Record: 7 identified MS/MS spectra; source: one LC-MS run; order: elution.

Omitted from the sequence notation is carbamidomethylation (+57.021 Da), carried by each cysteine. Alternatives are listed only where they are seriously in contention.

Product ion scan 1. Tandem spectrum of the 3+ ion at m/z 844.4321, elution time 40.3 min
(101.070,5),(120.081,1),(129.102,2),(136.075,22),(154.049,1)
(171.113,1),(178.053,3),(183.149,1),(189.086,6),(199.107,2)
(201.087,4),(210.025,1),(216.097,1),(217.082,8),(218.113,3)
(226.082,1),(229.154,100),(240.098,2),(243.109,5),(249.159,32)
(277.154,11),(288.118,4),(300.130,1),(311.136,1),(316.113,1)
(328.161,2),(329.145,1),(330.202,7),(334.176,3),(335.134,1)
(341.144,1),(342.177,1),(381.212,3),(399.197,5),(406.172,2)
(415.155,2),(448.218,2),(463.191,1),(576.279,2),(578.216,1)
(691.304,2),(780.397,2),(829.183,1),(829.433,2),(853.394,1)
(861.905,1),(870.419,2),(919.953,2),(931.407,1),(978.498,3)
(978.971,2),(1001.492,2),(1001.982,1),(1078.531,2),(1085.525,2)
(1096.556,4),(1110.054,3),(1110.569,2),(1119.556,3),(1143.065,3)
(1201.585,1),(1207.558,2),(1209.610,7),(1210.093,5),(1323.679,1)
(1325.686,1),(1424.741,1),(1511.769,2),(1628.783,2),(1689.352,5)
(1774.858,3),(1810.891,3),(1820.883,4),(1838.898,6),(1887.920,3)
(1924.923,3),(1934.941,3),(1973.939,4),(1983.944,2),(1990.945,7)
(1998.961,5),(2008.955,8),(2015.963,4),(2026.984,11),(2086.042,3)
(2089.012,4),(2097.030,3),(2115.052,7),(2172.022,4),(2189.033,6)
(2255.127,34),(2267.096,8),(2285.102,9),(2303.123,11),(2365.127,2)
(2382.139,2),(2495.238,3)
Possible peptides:
1. IYGNQDTSSQLKKFYNQVSTPL - 0.99
Formula: C113H175N29O37
Mass error: +1.6 ppm
Protein match: Inter-alpha-trypsin inhibitor heavy chain H2 (ITIH2, P19823)
Location: 476-497
Assigned peaks:
immonium Q 101.070
immonium F 120.081
immonium Y 136.075
int. TP-CO 171.113
int. TS 189.086
int. TP 199.107
int. SQ 216.097
int. DT 217.082
y2 229.154
int. NQ 243.109
a2 249.159
b2 277.154
int. GNQ 300.130
y3 330.202
b3 334.176
int. YGN 335.134
int. NQV 342.177
int. YNQ 406.172
int. GNQD 415.155
b4 448.218
int. YGNQ 463.191
b5 576.279
b6 691.304
y17++ 978.498
y20-NH3++ 1119.556
b20-H2O++ 1143.065
b11 1207.558
b16 1887.920
b17-NH3 1998.961
b17 2015.963
b18-H2O 2097.030
b18 2115.052
y20 2255.127
b20-H2O 2285.102
b20 2303.123

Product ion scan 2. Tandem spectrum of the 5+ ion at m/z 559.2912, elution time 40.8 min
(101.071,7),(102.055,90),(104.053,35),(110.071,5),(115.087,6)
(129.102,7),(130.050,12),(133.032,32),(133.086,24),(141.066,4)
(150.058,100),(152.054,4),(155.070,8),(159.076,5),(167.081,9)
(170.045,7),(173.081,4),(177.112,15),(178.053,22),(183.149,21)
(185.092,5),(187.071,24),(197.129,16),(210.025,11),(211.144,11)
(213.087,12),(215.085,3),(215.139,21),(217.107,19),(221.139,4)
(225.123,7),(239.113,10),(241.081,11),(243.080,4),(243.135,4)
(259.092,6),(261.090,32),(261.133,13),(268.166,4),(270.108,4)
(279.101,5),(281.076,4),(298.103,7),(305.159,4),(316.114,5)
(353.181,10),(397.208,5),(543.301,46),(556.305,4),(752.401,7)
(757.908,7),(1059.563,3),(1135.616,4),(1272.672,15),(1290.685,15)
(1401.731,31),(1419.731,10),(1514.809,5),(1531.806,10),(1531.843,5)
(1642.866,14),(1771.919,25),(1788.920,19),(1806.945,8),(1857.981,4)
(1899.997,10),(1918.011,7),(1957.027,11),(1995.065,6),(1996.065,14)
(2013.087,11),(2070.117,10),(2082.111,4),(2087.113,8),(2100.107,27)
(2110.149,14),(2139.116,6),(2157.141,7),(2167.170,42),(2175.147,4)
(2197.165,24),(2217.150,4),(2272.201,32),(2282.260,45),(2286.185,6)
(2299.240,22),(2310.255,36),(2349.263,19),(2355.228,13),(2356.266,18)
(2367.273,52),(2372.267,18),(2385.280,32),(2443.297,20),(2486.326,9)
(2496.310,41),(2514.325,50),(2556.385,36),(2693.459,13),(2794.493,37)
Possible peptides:
1. ELQEGARQKLHELQEKLSPLGEEM - 0.90
Formula: C119H198N34O41S
Mass error: +0.8 ppm
Protein match: Apolipoprotein A-I (APOA1, P02647)
Location: 149-172
Assigned peaks:
immonium Q 101.071
a1 102.055
immonium M 104.053
immonium H 110.071
y1 150.058
int. EG-CO 159.076
int. SP-H2O 167.081
int. PL-CO 183.149
int. SP 185.092
int. EG 187.071
int. PL 211.144
a2 215.139
b2-H2O 225.123
int. EE-H2O 241.081
b2 243.135
int. EE 259.092
y2-H2O 261.090
int. PLG 268.166
y2 279.101
int. GEE-H2O 298.103
int. GEE 316.114
b3-H2O 353.181
int. PLGE 397.208
b13-H2O++ 757.908
b18++ 1059.563
b10-H2O 1135.616
b11-H2O 1272.672
b11 1290.685
b12-H2O 1401.731
b12 1419.731
b13-H2O 1514.809
b14-H2O 1642.866
b15-H2O 1771.919
b16-H2O 1899.997
b16 1918.011
b17-H2O 2013.087
b18-H2O 2100.107
b19-H2O 2197.165
b20-H2O 2310.255
b21-H2O 2367.273
b21 2385.280
a22 2486.326
b22-H2O 2496.310
b22 2514.325

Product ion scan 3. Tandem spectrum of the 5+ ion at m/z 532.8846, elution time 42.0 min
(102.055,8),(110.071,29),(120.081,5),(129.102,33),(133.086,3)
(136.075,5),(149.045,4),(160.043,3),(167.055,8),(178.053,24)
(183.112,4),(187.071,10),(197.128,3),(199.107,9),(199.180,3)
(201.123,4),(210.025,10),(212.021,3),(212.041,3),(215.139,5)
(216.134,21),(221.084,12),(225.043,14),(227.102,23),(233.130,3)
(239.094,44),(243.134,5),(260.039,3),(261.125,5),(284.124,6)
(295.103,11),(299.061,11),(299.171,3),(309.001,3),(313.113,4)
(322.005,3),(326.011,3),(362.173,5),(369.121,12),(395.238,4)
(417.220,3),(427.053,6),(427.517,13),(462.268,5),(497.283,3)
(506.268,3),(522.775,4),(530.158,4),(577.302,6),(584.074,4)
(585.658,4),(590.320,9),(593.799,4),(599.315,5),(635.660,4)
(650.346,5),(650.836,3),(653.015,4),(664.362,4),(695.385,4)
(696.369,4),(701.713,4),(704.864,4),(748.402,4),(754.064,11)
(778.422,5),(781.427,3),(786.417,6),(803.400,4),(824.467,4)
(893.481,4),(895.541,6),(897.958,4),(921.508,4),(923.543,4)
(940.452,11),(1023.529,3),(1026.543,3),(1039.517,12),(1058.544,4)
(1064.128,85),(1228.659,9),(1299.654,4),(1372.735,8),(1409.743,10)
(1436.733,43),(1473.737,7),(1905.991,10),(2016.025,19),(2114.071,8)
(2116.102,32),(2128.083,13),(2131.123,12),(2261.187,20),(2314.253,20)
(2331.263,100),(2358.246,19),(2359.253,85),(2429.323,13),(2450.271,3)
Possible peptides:
1. SKM(ox)LTPEHVFIHPGWKLLEVPEG - 0.99
Formula: C124H190N30O33S
Mass error: +1.3 ppm
Protein match: Complement C1s subcomponent (C1S, P09871)
Location: 500-522
Assigned peaks:
immonium E 102.055
immonium H 110.071
immonium F 120.081
y2-H2O 187.071
b2-NH3 199.107
b2 216.134
y3-H2O 284.124
b3-CH4SO 299.171
int. M(ox)LT 362.173
int. HVFI 497.283
b5 577.302
b10++ 593.799
b16+++ 635.660
b11++ 650.346
b19+++ 754.064
b7 803.400
b8 940.452
b9 1039.517
b21++ 1228.659
b11 1299.654
b12-CH4SO 1372.735
b12 1436.733
b18 2131.123
a20 2331.263
b20 2359.253

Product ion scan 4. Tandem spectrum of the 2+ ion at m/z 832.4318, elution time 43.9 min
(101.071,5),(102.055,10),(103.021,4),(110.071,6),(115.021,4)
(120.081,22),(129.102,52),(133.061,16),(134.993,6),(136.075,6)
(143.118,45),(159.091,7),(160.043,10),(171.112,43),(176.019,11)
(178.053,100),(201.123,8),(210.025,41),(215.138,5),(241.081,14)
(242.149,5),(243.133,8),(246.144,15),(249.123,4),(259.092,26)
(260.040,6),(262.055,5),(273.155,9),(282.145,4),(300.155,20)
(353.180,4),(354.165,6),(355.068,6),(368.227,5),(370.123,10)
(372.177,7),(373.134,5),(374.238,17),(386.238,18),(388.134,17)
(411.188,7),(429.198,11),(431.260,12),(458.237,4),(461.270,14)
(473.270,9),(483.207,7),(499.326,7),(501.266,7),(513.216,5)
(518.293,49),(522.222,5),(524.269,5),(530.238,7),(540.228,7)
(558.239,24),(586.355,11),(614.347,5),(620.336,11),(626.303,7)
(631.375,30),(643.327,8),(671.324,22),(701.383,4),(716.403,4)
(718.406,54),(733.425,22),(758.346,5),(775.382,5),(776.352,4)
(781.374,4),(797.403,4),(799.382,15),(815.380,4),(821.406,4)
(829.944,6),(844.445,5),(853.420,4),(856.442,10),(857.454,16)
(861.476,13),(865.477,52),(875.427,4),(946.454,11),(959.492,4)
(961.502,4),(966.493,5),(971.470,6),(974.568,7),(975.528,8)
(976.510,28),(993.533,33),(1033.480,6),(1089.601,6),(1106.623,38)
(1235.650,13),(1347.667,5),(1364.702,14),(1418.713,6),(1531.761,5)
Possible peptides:
1. GLEEELQFSLGSKIN - 0.99
Formula: C73H118N18O26
Mass error: +1.6 ppm
Assigned peaks:
immonium Q 101.071
immonium E 102.055
immonium F 120.081
y1 133.061
a2 143.118
b2 171.112
int. SL 201.123
int. LE-CO 215.138
int. EE-H2O 241.081
int. LQ 242.149
int. LE 243.133
y2 246.144
int. EE 259.092
int. GSK 273.155
b3-H2O 282.145
b3 300.155
int. LEE-H2O 354.165
int. EEE-H2O 370.123
int. LEE 372.177
y3 374.238
int. LGSK 386.238
int. EEE 388.134
b4-H2O 411.188
b4 429.198
y4 461.270
y5-NH3 501.266
y5 518.293
b5-H2O 540.228
b5 558.239
y6-NH3 614.347
y6 631.375
a6 643.327
b6 671.324
y7-NH3 701.383
y7 718.406
b7-H2O 781.374
b7 799.382
y8 865.477
b8 946.454
y9-H2O 975.528
y9-NH3 976.510
y9 993.533
b9 1033.480
y10-NH3 1089.601
y10 1106.623
y11 1235.650
y12-NH3 1347.667
y12 1364.702
b13 1418.713

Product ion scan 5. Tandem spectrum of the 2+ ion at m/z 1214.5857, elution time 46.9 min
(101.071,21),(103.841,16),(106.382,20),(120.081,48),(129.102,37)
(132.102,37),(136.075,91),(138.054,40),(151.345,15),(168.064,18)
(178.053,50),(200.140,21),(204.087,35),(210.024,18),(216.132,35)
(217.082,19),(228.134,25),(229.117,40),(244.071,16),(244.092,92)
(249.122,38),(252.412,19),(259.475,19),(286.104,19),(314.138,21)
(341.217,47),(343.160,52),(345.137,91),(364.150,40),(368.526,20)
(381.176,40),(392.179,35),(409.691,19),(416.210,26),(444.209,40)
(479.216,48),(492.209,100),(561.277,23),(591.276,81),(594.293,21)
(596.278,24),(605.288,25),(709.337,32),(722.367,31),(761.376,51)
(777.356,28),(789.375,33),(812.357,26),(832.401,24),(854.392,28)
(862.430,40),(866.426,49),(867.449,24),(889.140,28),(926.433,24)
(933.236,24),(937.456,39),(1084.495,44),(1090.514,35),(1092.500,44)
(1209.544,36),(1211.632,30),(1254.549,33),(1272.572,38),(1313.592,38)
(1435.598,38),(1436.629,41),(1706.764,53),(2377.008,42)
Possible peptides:
1. DLYSKSTAAM(ox)STYTGIFTDQVL - 0.90
Formula: C107H166N24O38S
Mass error: +2.2 ppm
Protein match: Apolipoprotein C-II (APOC2, P02655)
Location: 73-94
Assigned peaks:
immonium Q 101.071
immonium F 120.081
y1 132.102
immonium Y 136.075
b2 229.117
y3-H2O 341.217
int. DQV 343.160
int. TDQ 345.137
int. FTD 364.150
b3 392.179
int. TDQV 444.209
b4 479.216
int. FTDQ 492.209
y6 722.367
b8 866.426
b9 937.456
b10 1084.495
b12-H2O 1254.549
b12 1272.572
b16 1706.764

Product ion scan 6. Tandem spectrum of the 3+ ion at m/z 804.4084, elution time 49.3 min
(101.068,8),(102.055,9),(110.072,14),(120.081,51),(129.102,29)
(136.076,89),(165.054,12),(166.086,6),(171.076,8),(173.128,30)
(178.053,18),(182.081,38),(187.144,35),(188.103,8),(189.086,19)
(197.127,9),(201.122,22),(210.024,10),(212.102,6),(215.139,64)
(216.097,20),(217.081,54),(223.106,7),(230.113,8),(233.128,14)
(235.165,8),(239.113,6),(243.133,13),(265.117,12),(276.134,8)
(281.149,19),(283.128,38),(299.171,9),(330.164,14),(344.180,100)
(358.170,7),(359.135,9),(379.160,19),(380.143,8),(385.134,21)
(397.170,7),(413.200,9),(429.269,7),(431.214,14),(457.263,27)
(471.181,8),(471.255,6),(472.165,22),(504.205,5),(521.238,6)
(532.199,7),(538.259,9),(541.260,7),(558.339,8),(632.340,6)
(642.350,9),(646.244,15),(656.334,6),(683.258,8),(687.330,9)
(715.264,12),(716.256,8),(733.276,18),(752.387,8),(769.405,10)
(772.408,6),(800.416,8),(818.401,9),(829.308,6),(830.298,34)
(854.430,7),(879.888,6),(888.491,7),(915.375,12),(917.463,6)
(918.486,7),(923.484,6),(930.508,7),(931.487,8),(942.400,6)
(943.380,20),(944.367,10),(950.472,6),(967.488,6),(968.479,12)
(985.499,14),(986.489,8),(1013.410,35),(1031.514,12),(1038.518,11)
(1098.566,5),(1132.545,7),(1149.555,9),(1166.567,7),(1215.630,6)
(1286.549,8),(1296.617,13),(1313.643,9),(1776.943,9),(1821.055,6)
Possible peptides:
1. SELTQQLNALFQDKLGEVNTY - 0.99
Formula: C106H167N27O37
Mass error: +0.7 ppm
Protein match: Apolipoprotein A-IV (APOA4, P06727)
Location: 52-72
Assigned peaks:
immonium E 102.055
immonium F 120.081
immonium Y 136.076
y1 182.081
a2 189.086
b2 217.081
y2-H2O 265.117
y2 283.128
int. LNA 299.171
b3 330.164
int. ELT 344.180
int. TQQ 358.170
y3-H2O 379.160
y3-NH3 380.143
y3 397.170
b4-H2O 413.200
b4 431.214
int. LTQQ 471.255
b5-H2O 541.260
b6 687.330
b7 800.416
y15-NH3++ 854.430
y8 923.484
b9-H2O 967.488
b9-NH3 968.479
b9 985.499
y9 1038.518
b10 1098.566
y10-NH3 1149.555
y10 1166.567
y11-NH3 1296.617
y11 1313.643

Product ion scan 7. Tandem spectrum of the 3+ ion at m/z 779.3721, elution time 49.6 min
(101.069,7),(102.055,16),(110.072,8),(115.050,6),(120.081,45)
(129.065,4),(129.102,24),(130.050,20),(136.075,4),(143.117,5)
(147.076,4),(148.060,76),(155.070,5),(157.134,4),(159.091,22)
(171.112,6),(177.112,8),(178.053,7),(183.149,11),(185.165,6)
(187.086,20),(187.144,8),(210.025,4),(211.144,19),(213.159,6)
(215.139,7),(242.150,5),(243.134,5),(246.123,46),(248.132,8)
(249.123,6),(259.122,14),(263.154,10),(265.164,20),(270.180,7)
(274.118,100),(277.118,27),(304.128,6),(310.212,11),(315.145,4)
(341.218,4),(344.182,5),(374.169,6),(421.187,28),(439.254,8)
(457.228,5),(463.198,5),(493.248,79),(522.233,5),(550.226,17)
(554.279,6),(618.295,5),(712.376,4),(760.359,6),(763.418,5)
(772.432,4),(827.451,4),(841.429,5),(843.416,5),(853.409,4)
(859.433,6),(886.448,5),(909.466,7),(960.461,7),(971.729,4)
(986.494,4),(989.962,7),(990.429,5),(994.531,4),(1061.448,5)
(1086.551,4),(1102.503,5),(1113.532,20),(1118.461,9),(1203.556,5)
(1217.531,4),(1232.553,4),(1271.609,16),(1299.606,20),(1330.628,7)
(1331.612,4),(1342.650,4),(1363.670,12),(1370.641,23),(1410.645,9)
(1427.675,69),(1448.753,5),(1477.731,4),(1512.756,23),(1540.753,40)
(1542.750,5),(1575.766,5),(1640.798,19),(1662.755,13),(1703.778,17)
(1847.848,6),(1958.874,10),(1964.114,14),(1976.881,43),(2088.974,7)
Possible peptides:
1. SWFEPLVEDM(ox)QRQWAGLVE - 0.99
Formula: C106H154N26O32S
Mass error: +0.1 ppm
Protein match: Apolipoprotein E (APOE, P02649)
Location: 281-299
Assigned peaks:
immonium E 102.055
immonium F 120.081
y1-H2O 130.050
y1 148.060
immonium W 159.091
int. AGL 242.150
a2 246.123
int. GLV 270.180
b2 274.118
int. PLV 310.212
int. WAG 315.145
int. AGLV 341.218
int. FEP 374.169
b3 421.187
int. EPLV 439.254
int. LVED 457.228
int. WFE 463.198
a4 522.233
b4 550.226
int. PLVED 554.279
b6 760.359
b7-H2O 841.429
b7 859.433
y11-H2O 1330.628
y11-NH3 1331.612
b13 1662.755
b16-H2O 1958.874
b16 1976.881

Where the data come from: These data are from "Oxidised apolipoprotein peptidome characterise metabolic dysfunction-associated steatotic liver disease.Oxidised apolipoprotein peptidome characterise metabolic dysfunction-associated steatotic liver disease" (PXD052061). The biological material was derived from Homo sapiens. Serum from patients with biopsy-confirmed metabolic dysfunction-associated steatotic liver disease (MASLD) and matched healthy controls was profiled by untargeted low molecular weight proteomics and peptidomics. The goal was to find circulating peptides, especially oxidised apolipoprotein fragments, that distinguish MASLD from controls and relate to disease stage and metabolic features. Experimental condition: material: serum. The analysis was done without digesting the sample with a protease. The data come from Q Exactive.